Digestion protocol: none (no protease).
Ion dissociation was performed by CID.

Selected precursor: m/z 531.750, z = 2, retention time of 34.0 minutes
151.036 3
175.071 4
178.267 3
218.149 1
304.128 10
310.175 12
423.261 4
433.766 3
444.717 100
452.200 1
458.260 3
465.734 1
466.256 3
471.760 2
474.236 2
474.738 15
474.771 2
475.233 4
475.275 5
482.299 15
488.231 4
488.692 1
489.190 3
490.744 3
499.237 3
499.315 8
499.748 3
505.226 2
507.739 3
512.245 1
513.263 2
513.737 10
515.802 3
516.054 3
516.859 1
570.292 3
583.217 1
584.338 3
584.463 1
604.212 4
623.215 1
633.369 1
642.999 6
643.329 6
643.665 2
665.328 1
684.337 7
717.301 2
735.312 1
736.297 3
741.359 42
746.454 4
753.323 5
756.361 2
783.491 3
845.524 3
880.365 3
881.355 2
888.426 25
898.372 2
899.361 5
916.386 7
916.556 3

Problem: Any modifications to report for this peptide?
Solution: Reportable modification: yes; oxidation on M6.

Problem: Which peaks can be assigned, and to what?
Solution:
310.175 → y2 +YK
423.261 → y3 +I
570.292 → y4 +M[+15.9949]
684.337 → y5 +N
741.359 → y6 +G
888.426 → y7 +F
444.717 → y7++
488.231 → y8++ +S
175.071 → b2 +SS
753.323 → b7
916.386 → b8 +Y
304.128 → b3-H2O
623.215 → b6-NH3
735.312 → b7-H2O
736.297 → b7-NH3
898.372 → b8-H2O
899.361 → b8-NH3
499.748 → precursor-CH4SO++

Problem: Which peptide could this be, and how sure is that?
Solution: SSFGNM[+15.9949]IYK - 0.99

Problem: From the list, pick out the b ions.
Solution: b2, b7 and b8.